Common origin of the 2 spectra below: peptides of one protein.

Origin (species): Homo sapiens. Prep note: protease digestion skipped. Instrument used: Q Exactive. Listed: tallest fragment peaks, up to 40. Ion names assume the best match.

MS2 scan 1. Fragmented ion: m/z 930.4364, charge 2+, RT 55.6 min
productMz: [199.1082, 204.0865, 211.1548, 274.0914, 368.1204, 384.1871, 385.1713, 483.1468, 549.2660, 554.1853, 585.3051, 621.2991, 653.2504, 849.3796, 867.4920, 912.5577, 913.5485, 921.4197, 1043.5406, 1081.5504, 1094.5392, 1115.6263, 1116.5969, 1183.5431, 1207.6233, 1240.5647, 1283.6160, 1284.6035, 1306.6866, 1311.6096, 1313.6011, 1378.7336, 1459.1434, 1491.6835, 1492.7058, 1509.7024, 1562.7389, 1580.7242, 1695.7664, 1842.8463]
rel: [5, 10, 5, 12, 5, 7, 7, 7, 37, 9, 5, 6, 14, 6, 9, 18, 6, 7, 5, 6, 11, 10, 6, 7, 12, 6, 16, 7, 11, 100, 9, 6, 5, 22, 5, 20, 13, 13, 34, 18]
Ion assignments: internal PT (199.1082) | b3 (368.1204) | internal PTAN (384.1871) | b4 (483.1468) | y5 (549.2660) | b5 (554.1853) | b6 (653.2504) | precursor-H2O++ (921.4197) | y10 (1094.5392) | b10 (1183.5431) | y11 (1207.6233) | b11 (1240.5647) | a12 (1283.6160) | y12 (1306.6866) | b12 (1311.6096) | b14-H2O (1491.6835) | b14 (1509.7024) | b15-H2O (1562.7389) | b15 (1580.7242)
Peptide call: DDHDAVLRFNGAPTANF, 99%

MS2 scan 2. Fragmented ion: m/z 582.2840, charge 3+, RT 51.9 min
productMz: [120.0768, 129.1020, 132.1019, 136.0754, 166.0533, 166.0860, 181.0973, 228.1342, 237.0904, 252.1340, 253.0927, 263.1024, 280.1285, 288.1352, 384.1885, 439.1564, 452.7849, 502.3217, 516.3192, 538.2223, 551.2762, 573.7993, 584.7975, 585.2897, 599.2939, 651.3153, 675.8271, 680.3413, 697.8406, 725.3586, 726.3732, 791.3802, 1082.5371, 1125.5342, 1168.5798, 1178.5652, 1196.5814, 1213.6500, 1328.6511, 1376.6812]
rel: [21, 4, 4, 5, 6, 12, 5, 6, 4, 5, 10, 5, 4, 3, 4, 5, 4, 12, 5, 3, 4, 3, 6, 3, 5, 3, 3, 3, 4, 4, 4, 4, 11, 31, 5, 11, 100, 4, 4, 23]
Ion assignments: y1 (166.0860) | b2 (253.0927) | y2-NH3 (263.1024) | y2 (280.1285) | internal PTAN (384.1885) | b4 (439.1564) | b5 (538.2223) | b6 (651.3153) | b13++ (697.8406) | y8 (791.3802) | b10 (1125.5342) | a11 (1168.5798) | b11-H2O (1178.5652) | b11 (1196.5814) | b13-H2O (1376.6812)
Peptide call: DHDAVLRFNGAPTANF, 99%

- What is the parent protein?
  Beta-galactoside alpha-2,6-sialyltransferase 1 (ST6GAL1, P15907).

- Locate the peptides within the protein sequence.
  DDHDAVLRFNGAPTANF (203-219), DHDAVLRFNGAPTANF (204-219).

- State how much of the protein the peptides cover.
  4% coverage, from 17 of 406 residues.